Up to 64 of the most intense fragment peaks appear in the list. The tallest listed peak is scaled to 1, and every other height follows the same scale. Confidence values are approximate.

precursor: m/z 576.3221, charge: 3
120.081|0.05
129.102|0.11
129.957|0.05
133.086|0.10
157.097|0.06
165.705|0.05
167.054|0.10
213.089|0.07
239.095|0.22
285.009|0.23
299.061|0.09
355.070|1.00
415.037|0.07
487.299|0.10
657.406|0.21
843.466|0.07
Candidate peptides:
  GVLAPDFALDAGLAQLR: 90%
Elemental formula: C78H127N21O23; Theoretical neutral mass: 1725.9414 Da; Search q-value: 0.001; From protein: DUF885 domain-containing protein (CCNA_02093, A0A0H3C9R8); Position in protein: 204-220; Organism: Caulobacter vibrioides; Neutral mass: 1725.944 Da
Identified fragments:
y4	487.299
y6	657.406
y8	843.466
b2	157.097
a2	129.102
imm F	120.081

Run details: Taxon: Caulobacter vibrioides. Experimental condition: strain: NA1000 derivative; material: cells; extract: anti-FLAG co-immunoprecipitation after formaldehyde crosslinking. The sample was digested using trypsin. Recorded with HCD fragmentation (instrument: Q Exactive Plus).